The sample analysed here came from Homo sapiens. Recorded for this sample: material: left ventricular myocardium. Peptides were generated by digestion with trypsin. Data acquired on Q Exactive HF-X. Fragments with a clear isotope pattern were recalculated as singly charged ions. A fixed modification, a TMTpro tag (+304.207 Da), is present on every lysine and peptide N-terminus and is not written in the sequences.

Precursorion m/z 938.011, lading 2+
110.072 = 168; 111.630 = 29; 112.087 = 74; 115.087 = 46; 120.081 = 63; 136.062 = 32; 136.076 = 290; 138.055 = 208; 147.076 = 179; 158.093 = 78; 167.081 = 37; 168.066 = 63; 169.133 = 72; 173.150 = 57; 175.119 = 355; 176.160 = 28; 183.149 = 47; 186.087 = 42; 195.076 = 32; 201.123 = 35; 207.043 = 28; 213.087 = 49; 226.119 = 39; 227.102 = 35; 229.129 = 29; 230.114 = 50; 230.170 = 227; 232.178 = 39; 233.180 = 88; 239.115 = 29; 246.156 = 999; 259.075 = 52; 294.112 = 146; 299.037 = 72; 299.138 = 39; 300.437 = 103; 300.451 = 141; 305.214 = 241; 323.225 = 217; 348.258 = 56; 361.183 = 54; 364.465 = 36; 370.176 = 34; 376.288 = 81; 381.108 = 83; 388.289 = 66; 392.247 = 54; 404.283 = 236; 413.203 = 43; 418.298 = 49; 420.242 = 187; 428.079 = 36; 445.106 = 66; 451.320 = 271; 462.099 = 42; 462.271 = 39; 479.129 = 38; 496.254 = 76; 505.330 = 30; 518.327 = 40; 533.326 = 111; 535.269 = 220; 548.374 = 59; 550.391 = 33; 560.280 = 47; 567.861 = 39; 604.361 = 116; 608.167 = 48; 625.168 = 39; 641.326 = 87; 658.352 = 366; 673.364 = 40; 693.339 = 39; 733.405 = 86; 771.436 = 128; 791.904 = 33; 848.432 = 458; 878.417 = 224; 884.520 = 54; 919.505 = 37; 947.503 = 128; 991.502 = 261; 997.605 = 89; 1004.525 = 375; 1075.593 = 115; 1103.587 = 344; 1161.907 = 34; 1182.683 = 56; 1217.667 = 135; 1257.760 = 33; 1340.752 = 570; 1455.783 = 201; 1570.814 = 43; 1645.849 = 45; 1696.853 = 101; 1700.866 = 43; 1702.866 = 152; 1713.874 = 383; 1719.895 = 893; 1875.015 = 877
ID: DDGTGQLLLPLSDAR (near certain, 99%)
Mods: only the fixed ones
Theoretical neutral mass: 1874.0070 Da
Matched intensity: 41%
Backbone bonds with an ion: 10 of 14
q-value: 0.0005
From protein: Plectin (PLEC, Q15149)
Protein positions: 4004-4018
Precursor neutral mass: 1874.007 Da
Residues the ladder does not order: G3-T4, G5-Q6, P10-S12
Interpreted peaks:
y1	175.119
y2	246.156
y3	361.183
y6	658.352
y7	771.436
y8	884.520
y9	997.605
y11	1182.683
y13	1340.752
y14	1455.783
b1	420.242
b2	535.269
b4	693.339
b6	878.417
b7	991.502
b9	1217.667
y1-17	158.093
y2-17	229.129
y6-17	641.326
a1	392.247
p	1875.015
int PLSD	413.203
R-17 immonium	112.087
cleaved tag	305.214